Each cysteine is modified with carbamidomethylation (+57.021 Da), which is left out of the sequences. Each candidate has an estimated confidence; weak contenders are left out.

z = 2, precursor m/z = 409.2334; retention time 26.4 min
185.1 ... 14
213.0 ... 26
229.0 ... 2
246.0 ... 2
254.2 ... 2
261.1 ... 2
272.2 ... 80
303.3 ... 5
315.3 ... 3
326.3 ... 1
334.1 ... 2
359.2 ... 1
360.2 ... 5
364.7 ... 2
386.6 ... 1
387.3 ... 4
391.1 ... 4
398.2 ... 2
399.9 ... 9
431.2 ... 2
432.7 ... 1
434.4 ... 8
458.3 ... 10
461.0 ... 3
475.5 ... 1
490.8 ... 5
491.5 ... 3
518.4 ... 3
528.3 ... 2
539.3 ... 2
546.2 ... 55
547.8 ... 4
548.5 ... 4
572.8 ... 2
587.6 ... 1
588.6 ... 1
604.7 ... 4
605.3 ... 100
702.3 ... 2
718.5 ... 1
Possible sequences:
  VLFADPR - 99%
Mods: none
Chemical formula: C38H60N10O10
Monoisotopic mass: 816.4494 Da
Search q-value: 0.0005
Observed mass: 816.452 Da
Labelled peaks: 605.3: y(5)+, 272.2: y(2)+, 546.2: b(5)+, 213.0: b(2)+, 185.1: a(2)+, 458.3: y(4)+, 399.9: precursor-H2O++, 360.2: b(3)+, 303.3: y(5)++, 387.3: y(3)+, 518.4: a(5)+

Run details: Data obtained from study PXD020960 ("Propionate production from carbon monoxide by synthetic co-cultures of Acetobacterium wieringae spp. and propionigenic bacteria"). The study covers Acetobacterium wieringae and Anaerotignum neopropionicum DSM 3847. Conditions of this sample: strain: Acetobacterium wieringae strain JM + Anaerotignum neopropionicum DSM 3847; material: cell pellet; treatment: carbon monoxide with 20 mM acetate; medium: basal medium with 1 mM formate, 0.1 g/L yeast extract, 20 mM acetate, CO/N2/CO2 (50:30:20) headspace; time: day 15; extract: SDS lysate, in-gel trypsin digest; fraction: gel slice 3. enzyme=trypsin. Instrument and fragmentation method: LTQ Orbitrap, CID. Fragments were measured at unit resolution, so match them within 0.5 m/z.